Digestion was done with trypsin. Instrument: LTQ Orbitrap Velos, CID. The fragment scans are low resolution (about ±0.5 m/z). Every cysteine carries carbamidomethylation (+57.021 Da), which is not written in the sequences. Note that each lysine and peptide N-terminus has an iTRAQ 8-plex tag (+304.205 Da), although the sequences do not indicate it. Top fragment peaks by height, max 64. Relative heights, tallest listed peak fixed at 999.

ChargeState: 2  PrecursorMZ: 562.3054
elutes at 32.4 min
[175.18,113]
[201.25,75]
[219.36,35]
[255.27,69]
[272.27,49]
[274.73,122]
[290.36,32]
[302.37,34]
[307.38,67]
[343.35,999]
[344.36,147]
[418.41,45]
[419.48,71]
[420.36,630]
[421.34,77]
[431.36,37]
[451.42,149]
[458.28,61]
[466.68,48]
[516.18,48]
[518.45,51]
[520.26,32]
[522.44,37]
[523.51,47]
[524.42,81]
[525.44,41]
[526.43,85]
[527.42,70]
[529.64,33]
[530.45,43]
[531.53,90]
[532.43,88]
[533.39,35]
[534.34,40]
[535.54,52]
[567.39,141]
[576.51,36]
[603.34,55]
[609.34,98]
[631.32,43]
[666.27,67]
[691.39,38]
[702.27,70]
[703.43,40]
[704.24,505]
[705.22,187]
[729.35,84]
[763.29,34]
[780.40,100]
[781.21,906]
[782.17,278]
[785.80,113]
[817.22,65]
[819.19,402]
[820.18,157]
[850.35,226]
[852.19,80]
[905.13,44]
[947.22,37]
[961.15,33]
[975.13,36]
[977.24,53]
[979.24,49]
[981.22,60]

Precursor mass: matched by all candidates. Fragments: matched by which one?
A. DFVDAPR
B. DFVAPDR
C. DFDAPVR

A, which is DFVDAPR. Matched b and y ions stand at 10 for A, 7 for B and 5 for C.

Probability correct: 0.99
Fragment annotation:
y3: 343.35
b4: 781.21
b1: 420.36
y6: 704.24
b4 iso1: 782.17
y6 iso1: 705.22
b2: 567.39
y1: 175.18
b1 iso1: 421.34
y2-NH3: 255.27
y4: 458.28
y2: 272.27